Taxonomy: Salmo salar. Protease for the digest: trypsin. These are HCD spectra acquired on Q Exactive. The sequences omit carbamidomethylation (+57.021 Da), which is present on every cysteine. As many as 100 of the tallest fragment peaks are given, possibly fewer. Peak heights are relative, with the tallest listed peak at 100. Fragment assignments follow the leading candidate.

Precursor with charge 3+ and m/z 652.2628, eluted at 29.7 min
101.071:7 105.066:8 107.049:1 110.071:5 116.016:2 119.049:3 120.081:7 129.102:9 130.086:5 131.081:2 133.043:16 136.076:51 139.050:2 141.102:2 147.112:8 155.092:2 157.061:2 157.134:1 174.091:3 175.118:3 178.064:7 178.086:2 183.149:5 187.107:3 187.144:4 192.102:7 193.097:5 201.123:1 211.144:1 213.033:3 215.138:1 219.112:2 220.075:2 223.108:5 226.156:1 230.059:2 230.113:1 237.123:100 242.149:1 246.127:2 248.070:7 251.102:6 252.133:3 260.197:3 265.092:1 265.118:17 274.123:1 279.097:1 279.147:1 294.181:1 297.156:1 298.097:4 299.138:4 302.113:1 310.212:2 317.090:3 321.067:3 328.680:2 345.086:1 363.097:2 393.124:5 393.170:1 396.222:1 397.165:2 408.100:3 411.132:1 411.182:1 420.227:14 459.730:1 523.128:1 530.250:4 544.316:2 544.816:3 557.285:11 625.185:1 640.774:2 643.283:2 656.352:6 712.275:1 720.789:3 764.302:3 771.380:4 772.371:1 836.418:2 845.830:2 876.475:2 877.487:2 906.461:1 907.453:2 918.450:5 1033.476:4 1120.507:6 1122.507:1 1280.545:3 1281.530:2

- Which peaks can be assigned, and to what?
  y1 = 147.112, y2 = 260.197, y3 = 420.227, y4 = 557.285, y4++ = 279.147, y5 = 656.352, y5++ = 328.680, y6 = 771.380, y7 = 918.450, y7++ = 459.730, y8 = 1033.476, y9 = 1120.507, y10 = 1280.545, y10++ = 640.774, y11++ = 720.789, y12++ = 764.302, y13++ = 845.830, b2 = 265.118, y1-H2O = 129.102, y1-NH3 = 130.086, y11-NH3++ = 712.275, a2 = 237.123, int SC-CO = 220.075, int YS-CO = 223.108, int SC-H2O = 230.059, int CL-CO = 246.127, int SC = 248.070, int YS = 251.102, int CL = 274.123, int HC = 298.097, int CC = 321.067, int CSD-H2O = 345.086, int CSD = 363.097, int YSC-H2O = 393.124, int VHC = 397.165, int SCC = 408.100, int YSC = 411.132, int HCL = 411.182, int CCSD = 523.128, imm(H) = 110.071, imm(F) = 120.081, imm(C(cam)) = 133.043, imm(Y) = 136.076

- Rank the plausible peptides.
  1. TYYSCCSDFDVHCLK: firm

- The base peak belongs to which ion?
  mz=237.123; ion=a2; description=the first 2 residues (TY), charge 1+, minus CO